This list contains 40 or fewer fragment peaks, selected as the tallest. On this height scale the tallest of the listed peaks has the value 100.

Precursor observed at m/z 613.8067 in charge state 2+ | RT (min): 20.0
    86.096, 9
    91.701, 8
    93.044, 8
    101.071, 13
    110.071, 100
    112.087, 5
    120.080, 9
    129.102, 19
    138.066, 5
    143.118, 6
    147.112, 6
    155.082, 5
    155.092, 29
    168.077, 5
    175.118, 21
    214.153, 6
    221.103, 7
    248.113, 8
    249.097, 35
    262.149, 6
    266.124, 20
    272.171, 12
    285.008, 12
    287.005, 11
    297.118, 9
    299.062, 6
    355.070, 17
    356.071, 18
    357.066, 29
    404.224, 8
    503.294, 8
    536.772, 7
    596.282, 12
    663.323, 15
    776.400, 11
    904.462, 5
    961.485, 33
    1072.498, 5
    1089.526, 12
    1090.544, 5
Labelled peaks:
* 175.118 = y(1)
* 262.149 = y(2)
* 404.224 = y(4)
* 503.294 = y(5)
* 663.323 = y(6)
* 776.400 = y(7)
* 904.462 = y(8)
* 961.485 = y(9)
* 266.124 = b(2)
* 248.113 = b(2)-H2O
* 249.097 = b(2)-NH3
* 86.096 = Imm-L/I
* 101.071 = Imm-Q
* 110.071 = Imm-H
* 112.087 = Imm-R-NH3
First choice: HQGQIC[+57.0215]VAASR
Conf.: almost certain, 99%
Modified residues: carbamidomethylation on C6 | Chemical formula: C49H83N19O16S | Monoisotopic mass: 1225.5986 Da | Error: +0.2 ppm | Backbone bonds with an ion: 8 of 10 | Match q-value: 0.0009 | Cleavage: one end was not made by the enzyme | Order not fixed by the main ion series: H1-Q2

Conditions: The sample: genotype: wild type. The protease here was trypsin. Fragmentation = HCD.